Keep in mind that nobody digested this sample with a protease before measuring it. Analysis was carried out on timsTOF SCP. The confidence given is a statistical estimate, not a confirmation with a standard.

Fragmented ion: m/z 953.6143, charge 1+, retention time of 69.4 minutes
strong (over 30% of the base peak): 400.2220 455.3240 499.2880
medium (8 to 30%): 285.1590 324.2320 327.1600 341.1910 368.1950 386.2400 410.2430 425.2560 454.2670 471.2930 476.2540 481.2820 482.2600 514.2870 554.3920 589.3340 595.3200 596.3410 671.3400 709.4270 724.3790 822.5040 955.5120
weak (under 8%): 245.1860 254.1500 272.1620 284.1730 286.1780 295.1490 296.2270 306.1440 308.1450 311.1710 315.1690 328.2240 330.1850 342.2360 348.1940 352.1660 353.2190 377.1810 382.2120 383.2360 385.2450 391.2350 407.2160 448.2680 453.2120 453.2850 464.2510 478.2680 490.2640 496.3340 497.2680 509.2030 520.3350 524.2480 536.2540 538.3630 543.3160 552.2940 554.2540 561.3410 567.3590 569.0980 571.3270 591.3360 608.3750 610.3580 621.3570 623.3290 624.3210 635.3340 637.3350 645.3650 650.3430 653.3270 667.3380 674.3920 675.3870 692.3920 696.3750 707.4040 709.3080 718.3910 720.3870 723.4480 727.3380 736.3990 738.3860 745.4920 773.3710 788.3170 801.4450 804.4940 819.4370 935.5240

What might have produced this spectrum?
TIANVPILI
Estimated confidence: firm, 99%

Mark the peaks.
455.3240: y4 | 499.2880: b5 | 400.2220: b4 | 471.2930: a5 | 482.2600: b5-NH3 | 324.2320: int PIL | 554.3920: y5 | 596.3410: b6 | 709.4270: b7 | 822.5040: b8 | 285.1590: int ANV | 481.2820: b5-H2O | 245.1860: y2 | 804.4940: b8-H2O | 382.2120: b4-H2O | 286.1780: b3 | 692.3920: b7-NH3 | 311.1710: int NVP

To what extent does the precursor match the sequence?
Using the theoretical m/z of 953.6030, one obtains an error of +11.9 ppm.

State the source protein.
Small COPII coat GTPase SAR1B (SAR1B, Q9Y6B6), residues 123 to 131.

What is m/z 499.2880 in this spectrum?
The annotation at m/z 499.2880 is b5, which stands for the first 5 residues (TIANV), charge 1+.

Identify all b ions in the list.
b3, b4, b5, b6, b7 and b8.